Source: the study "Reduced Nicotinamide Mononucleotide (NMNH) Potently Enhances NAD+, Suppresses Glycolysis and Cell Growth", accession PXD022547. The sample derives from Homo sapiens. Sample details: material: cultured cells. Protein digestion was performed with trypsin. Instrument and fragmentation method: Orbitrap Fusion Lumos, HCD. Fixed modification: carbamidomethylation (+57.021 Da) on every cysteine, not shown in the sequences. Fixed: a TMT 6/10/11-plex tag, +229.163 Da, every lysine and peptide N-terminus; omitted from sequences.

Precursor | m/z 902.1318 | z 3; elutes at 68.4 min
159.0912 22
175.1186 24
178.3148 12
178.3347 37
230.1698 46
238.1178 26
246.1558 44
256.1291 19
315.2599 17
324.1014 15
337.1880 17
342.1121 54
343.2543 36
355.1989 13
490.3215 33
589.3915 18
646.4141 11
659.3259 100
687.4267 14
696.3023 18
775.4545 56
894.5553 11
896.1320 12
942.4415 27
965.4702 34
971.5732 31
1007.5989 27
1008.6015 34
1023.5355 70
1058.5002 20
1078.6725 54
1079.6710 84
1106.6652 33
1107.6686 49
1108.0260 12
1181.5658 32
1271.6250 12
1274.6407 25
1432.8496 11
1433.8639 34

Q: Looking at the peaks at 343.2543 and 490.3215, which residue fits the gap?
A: Gap 147.0672: phenylalanine (F), residue mass 147.0684.

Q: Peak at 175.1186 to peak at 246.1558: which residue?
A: Peak-to-peak difference 71.0372; matches alanine (A), residue mass 71.0371.

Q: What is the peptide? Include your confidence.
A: LFVGEPVWTAYNRPADHFEAR (confidence 99%)

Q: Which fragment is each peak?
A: 159.0912 -> W immonium, 175.1186 -> y(1), 230.1698 -> cleaved tag, 246.1558 -> y(2), 315.2599 -> a(1), 343.2543 -> b(1), 490.3215 -> b(2), 589.3915 -> b(3), 646.4141 -> b(4), 659.3259 -> y(5), 775.4545 -> b(5), 896.1320 -> precursor-H2O 3+, 942.4415 -> y(8), 965.4702 -> y(16) 2+, 971.5732 -> b(7), 1023.5355 -> b(16) 2+, 1058.5002 -> y(18) 2+, 1108.0260 -> y(19) 2+, 1181.5658 -> y(20) 2+

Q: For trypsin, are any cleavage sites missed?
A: It has none.

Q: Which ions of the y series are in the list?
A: y1, y2, y5, y8, y16, y18, y19 and y20.

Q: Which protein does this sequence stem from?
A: Acireductone dioxygenase (ADI1, Q9BV57), residues 148 to 168.